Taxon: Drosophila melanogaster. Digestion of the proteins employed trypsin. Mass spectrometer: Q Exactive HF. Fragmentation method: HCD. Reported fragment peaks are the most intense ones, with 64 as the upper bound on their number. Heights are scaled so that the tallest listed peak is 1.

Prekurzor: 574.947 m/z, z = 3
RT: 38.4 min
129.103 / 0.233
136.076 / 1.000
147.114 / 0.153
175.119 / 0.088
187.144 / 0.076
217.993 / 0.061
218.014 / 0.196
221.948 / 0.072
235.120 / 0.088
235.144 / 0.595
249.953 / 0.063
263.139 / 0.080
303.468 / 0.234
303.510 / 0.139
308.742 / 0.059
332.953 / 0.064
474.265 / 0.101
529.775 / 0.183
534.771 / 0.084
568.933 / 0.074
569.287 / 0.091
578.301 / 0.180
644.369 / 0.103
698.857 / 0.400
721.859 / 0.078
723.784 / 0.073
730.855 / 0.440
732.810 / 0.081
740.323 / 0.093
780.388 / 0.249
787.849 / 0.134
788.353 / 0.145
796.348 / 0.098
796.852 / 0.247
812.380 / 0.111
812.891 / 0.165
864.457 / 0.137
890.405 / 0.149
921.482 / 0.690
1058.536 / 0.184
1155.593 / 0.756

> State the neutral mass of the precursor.
A neutral mass of 1721.819 Da follows from (m/z − 1.00728) × 3.

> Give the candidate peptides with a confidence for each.
VYGTM[Oxidation]PHGGYGLGLER
Certainty: 99%
Other candidates: nothing close

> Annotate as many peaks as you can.
136.076 immonium Y; 175.119 y1; 235.120 int PH; 235.144 a2; 263.139 b2; 474.265 y4; 529.775 y10²⁺; 568.933 precursor-H2O³⁺; 569.287 y11-H2O²⁺; 578.301 y11²⁺; 644.369 y6; 721.859 y14-H2O²⁺; 730.855 y14²⁺; 780.388 y15-CH4SO²⁺; 812.380 y15²⁺; 864.457 y8; 921.482 y9; 1058.536 y10; 1155.593 y11

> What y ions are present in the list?
y1, y4, y6, y8, y9, y10, y11, y14 and y15.

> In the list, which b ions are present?
b2.

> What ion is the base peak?
At m/z 136.076 the ion is immonium Y, which denotes the immonium ion of tyrosine.

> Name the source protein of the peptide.
Asparagine--tRNA ligase, cytoplasmic (AsnRS, Q9V434), residues 517 to 532.